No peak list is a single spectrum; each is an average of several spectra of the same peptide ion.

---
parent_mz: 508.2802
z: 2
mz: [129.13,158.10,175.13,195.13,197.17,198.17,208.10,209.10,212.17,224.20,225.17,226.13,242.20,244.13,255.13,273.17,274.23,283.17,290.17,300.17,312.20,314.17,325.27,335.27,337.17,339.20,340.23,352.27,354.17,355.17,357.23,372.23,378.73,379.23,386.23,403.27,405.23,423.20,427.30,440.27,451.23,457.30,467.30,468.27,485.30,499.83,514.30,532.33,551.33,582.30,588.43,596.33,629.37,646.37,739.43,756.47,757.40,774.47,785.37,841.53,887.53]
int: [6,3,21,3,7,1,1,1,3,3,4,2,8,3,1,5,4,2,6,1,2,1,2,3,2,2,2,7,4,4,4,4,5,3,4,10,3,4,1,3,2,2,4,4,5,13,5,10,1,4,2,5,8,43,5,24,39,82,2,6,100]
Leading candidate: KLQNEIDR (prob. 99%)
Formula: C42H74N14O15
Share of listed intensity explained: 76%
From protein: Cytochrome P450 3A18 (Cyp3a18, Q64581)
Protein positions: 330-337
Organism: Rattus norvegicus
Order not fixed by the main ion series: none
Fragment assignments:
158.10,y1-NH3
175.13,y1
224.20,b2-H2O
225.17,b2-NH3
242.20,b2
273.17,y2-NH3
290.17,y2
352.27,b3-H2O
386.23,y3-NH3
403.27,y3
467.30,b4-NH3
514.30,y4-H2O
532.33,y4
596.33,b5-NH3
629.37,y5-NH3
646.37,y5
756.47,y6-H2O
757.40,y6-NH3
774.47,y6
841.53,b7
887.53,y7

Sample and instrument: The sample under study is from Rattus norvegicus. The data were collected using CID fragmentation. Expect fragment mass errors of up to 0.5 m/z.